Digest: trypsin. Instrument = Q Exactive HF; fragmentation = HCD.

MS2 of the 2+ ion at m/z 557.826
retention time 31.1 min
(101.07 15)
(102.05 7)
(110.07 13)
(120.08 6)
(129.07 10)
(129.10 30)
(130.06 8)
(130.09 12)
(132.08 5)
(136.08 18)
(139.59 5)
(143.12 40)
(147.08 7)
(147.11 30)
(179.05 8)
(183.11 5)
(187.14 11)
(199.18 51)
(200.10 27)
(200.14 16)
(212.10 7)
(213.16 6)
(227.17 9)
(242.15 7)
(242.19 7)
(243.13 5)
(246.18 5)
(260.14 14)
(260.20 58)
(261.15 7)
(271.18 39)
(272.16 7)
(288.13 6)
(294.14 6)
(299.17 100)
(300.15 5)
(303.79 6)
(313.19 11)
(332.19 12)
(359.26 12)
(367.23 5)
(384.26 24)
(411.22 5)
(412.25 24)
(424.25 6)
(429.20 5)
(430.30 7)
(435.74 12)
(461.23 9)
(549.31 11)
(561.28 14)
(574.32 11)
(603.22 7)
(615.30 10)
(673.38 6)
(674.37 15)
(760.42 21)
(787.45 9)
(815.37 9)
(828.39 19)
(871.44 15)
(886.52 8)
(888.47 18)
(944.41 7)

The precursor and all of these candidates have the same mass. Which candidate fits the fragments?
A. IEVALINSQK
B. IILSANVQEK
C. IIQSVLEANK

Answer: C

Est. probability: 99%
Peak labels: [(101.07, "immonium Q"), (102.05, "immonium E"), (129.10, "y1-H2O"), (130.09, "y1-NH3"), (147.11, "y1"), (199.18, "a2"), (227.17, "b2"), (261.15, "y2"), (332.19, "y3"), (424.25, "b4-H2O"), (435.74, "y8-H2O(2+)"), (461.23, "y4"), (549.31, "parent-NH3(2+)"), (574.32, "y5"), (673.38, "y6"), (760.42, "y7"), (871.44, "y8-NH3"), (888.47, "y8")]